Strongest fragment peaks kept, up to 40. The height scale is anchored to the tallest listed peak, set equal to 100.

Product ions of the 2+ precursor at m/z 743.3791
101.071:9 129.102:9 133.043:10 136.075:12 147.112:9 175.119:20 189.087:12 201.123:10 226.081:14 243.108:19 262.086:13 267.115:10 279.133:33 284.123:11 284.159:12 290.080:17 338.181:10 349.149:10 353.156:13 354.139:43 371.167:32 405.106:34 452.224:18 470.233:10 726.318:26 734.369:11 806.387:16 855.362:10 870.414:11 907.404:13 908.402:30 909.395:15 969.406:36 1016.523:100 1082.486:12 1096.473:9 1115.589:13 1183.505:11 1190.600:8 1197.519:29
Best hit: QNQVPISDTENIK, 0.90
PTMs: none; Chemical formula: C62H104N18O24; Mass error: -2.3 ppm; Backbone bonds with an ion: 5 of 12; Precursor neutral mass: 1484.744 Da; Stretches of unproven order: Q1-N2, P5-I6, S7-I12
Marked peaks:
147.11: y1 +K
806.39: y7
1016.52: y9 +PI
1115.59: y10 +V
243.11: b2 +QN
371.17: b3 +Q
470.23: b4 +V
129.10: y1-H2O
226.08: b2-NH3
353.16: b3-H2O
354.14: b3-NH3
452.22: b4-H2O
101.07: a1
734.37: prec-H2O^2+
201.12: IS internal

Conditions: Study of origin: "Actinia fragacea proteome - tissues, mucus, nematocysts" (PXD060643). The sample comes from Actinia fragacea. Recorded for this sample: material: nematocysts; extract: SDT buffer protein extract, trypsin digest. Proteolysis: trypsin. Run on Q Exactive HF.